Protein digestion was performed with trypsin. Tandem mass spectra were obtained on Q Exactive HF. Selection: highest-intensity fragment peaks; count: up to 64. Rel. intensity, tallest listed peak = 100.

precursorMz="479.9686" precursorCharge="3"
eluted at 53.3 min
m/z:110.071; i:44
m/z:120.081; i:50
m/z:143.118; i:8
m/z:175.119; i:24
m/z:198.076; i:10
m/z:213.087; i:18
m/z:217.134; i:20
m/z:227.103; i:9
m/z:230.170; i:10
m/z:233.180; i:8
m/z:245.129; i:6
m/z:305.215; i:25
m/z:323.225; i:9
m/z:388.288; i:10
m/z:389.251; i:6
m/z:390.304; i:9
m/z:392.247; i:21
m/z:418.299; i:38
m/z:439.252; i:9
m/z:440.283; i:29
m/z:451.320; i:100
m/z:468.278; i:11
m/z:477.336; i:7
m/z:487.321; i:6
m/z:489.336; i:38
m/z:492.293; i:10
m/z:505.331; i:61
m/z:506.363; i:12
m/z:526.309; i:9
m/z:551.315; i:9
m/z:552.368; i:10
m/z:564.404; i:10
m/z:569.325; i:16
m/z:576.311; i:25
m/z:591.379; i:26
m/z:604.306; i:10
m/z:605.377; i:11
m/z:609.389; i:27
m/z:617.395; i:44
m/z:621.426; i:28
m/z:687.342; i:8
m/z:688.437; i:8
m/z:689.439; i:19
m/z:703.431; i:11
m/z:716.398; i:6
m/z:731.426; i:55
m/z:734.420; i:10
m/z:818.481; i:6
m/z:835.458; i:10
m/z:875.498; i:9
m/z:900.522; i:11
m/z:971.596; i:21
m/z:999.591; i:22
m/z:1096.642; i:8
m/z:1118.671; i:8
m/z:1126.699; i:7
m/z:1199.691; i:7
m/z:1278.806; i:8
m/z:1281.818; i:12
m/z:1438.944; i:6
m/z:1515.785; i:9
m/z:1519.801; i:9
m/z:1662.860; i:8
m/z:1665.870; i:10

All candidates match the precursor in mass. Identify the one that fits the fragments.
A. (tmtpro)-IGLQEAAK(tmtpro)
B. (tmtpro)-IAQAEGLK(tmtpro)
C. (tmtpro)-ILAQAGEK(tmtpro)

B fits best. A count of matched b and y ions gives 2 for A, 7 for B and 2 for C.

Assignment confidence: 99%
Explained peaks: y1 (451.320), b3 (617.395), b2 (489.336), b1 (418.299), y3 (621.426), tag ion (305.215), y2 (564.404), a1 (390.304), b4 (688.437)